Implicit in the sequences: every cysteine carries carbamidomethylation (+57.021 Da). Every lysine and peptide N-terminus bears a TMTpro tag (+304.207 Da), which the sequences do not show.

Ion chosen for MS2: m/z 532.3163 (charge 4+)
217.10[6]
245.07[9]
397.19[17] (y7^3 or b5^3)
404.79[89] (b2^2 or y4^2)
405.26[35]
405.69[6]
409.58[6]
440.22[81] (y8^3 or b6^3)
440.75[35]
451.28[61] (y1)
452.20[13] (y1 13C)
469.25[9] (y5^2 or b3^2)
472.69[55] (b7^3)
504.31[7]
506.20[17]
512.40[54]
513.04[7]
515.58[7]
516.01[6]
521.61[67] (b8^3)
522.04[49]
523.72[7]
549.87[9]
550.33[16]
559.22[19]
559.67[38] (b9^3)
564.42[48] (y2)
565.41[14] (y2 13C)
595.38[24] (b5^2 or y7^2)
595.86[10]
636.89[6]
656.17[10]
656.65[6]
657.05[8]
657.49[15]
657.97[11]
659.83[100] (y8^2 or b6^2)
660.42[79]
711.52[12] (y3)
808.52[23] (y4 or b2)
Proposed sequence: AKEHDEPFLK
P(correct): 99%
Mods: only the fixed ones | Precursor mass error: +0.4 ppm | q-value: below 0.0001 | Observed mass: 2125.236 Da

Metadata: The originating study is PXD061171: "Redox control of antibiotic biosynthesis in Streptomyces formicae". Species of origin: Streptomyces formicae. Peptides were produced with trypsin as the protease. Setup: Orbitrap Eclipse, CID. Fragments were measured at unit resolution, so match them within 0.5 m/z.